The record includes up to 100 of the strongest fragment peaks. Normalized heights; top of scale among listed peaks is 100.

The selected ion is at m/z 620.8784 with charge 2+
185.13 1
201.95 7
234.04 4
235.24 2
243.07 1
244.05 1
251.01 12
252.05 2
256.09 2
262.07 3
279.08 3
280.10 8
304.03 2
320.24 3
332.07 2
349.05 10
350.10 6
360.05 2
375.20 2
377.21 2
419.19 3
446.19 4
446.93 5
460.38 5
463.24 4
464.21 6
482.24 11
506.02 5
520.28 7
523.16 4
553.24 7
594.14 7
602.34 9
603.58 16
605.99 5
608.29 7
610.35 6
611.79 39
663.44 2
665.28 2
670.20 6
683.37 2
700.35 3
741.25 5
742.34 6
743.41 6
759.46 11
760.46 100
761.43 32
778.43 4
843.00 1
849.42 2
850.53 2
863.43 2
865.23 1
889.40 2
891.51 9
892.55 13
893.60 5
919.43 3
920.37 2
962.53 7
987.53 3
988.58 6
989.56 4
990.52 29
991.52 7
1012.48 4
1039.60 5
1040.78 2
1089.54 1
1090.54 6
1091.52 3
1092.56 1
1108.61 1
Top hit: SNFK(+4)PSLLAQK(+4)
Probability: 99%
PTMs: a SILAC label on K4 and a SILAC label on K11 | Elemental formula: C56H85[2H]8N15O16 | Calculated mass: 1239.7427 Da | Error: -0.4 ppm | Share of listed intensity explained: 55% | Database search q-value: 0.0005 | Species: Homo sapiens | Stretches of unproven order: S1-N2
What each peak is: 760.46 y7 | 611.79 parent-H2O++ | 761.43 y7 isotope | 892.55 y8 | 482.24 b9++ | 349.05 b3 | 891.51 b8 | 520.28 y9++ | 962.53 b9 | 201.95 b2 | 1090.54 b10 | 464.21 b4-NH3 | 743.41 y7-NH3 | 742.34 y7-H2O | 893.60 y8 isotope | 1039.60 y9 | 778.43 b7 | 1091.52 b10 isotope | 262.07 y2-NH3 | 279.08 y2 | 1040.78 y9 isotope | 663.44 y6 | 665.28 b6

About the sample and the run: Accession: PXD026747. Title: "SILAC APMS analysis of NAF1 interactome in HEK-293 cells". The material is from Homo sapiens. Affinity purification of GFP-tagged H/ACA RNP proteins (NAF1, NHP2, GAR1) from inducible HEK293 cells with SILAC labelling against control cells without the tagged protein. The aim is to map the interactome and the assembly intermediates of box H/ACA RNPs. Sample details: strain: Flp-In T-REx 293; material: cells; time: 3 h induction. Cleavage enzyme: trypsin. Recorded on LTQ Orbitrap Elite. Expect fragment mass errors of up to 0.5 m/z.